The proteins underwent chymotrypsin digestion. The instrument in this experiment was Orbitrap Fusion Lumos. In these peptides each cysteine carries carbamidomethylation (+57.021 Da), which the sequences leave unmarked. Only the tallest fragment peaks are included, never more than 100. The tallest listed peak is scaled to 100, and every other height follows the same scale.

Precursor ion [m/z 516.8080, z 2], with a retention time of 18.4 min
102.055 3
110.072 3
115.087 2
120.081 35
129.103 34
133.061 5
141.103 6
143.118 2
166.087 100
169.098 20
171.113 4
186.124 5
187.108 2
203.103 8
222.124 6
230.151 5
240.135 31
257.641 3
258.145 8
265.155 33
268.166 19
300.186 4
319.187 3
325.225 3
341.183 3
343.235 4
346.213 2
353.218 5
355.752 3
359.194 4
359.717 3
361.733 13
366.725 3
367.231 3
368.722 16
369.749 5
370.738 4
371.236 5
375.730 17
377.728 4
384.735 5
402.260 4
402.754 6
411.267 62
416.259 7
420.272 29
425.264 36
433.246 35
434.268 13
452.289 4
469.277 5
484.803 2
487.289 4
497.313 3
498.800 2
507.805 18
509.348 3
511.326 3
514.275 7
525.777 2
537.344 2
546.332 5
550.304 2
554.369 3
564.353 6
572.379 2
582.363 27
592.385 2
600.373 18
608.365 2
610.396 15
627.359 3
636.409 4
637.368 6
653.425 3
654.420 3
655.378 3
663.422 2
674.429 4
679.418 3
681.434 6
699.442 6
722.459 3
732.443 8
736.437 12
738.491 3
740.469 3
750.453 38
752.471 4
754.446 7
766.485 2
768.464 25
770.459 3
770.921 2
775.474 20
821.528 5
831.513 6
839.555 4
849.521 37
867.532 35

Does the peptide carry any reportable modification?
None.

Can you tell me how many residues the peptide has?
9 residues in total.

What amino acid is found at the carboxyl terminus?
Phenylalanine, i.e. F.

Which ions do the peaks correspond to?
m/z 102.055: a1
m/z 120.081: F immonium
m/z 141.103: int(PA-CO)
m/z 143.118: int(AV-CO)
m/z 166.087: y1
m/z 169.098: int(PA)
m/z 171.113: int(AV)
m/z 230.151: a2
m/z 240.135: b2-H2O
m/z 258.145: b2
m/z 265.155: y2
m/z 268.166: int(PAV)
m/z 325.225: int(TKI-H2O)
m/z 341.183: b3-H2O
m/z 343.235: int(TKI)
m/z 359.194: b3
m/z 375.730: b7-H2O++
m/z 384.735: b7++
m/z 425.264: b8-H2O++
m/z 433.246: y4
m/z 434.268: b8++
m/z 452.289: y8++
m/z 469.277: b4-H2O
m/z 487.289: b4
m/z 507.805: precursor-H2O++
m/z 546.332: y5
m/z 572.379: a5
m/z 582.363: b5-H2O
m/z 600.373: b5
m/z 674.429: y6
m/z 679.418: b6-H2O
m/z 740.469: a7
m/z 750.453: b7-H2O
m/z 768.464: b7
m/z 775.474: y7
m/z 849.521: b8-H2O
m/z 867.532: b8

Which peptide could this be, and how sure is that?
EKTKIPAVF
Confidence: firm, 99%

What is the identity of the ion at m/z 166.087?
m/z 166.087, ion y1, the last residue (F), charge 1+.

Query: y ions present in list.
y1, y2, y4, y5, y6, y7 and y8.